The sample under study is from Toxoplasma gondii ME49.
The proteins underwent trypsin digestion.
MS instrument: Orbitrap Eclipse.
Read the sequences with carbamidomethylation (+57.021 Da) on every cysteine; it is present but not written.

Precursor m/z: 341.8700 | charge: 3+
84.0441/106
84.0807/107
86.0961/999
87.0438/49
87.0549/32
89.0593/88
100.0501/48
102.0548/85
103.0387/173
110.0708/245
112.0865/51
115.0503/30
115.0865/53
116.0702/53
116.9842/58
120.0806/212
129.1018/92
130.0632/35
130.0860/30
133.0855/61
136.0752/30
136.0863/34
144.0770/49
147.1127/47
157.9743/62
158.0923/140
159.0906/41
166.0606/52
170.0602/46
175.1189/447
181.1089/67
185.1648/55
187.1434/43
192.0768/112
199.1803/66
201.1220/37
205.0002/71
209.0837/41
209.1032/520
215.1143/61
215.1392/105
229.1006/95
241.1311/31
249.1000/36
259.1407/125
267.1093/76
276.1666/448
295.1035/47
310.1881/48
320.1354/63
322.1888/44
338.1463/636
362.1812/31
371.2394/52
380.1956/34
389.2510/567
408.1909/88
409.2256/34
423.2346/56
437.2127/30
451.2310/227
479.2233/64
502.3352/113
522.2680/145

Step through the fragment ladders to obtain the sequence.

In neutral form, the 3+ precursor at m/z 341.8700 has a mass of 1022.588 Da.

y ions: C-terminus first, starting mass water plus a proton (19.018):
y1 175.1189: +156.1011 = R
y2 276.1666: +101.0477 = T
y3 389.2510: +113.0844 = L/I
y4 502.3352: +113.0842 = L/I
From the last y ion to the intact peptide (MH+): 521.26 = a stretch that the mass alone does not identify

Here is the b series, read from the N-terminus and starting from a proton (1.007):
b2 209.1032: +208.0959 = a gap that fits A + H (order open)
b3 338.1463: +129.0431 = E
b4 451.2310: +113.0847 = L/I
b5 522.2680: +71.0370 = A

That gives (208.0959 Da)ELALLTR; these steps do not settle the rest. Mass does not tell L from I, so L stands for either.

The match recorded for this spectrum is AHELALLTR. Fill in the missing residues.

Gap 208.0959 -> AH (208.096)
The peptide's calculated mass is 1022.587 Da.

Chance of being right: 99%
Peaks accounted for: y_1+ at 175.1189, y_2+ at 276.1666, y_3+ at 389.2510, y_4+ at 502.3352, b_2+ at 209.1032, b_3+ at 338.1463, b_4+ at 451.2310, b_5+ at 522.2680, y_1-NH3+ at 158.0923, y_2-NH3+ at 259.1407, y_3-H2O+ at 371.2394, b_3-H2O+ at 320.1354, a_2+ at 181.1089, a_4+ at 423.2346, int LT-CO at 187.1434, int LT at 215.1392, int HE-H2O at 249.1000, int HE at 267.1093, int HEL-H2O at 362.1812, int HEL at 380.1956, immonium E-H2O at 84.0441, immonium L/I at 86.0961, immonium E at 102.0548, immonium H at 110.0708, immonium R-NH3 at 112.0865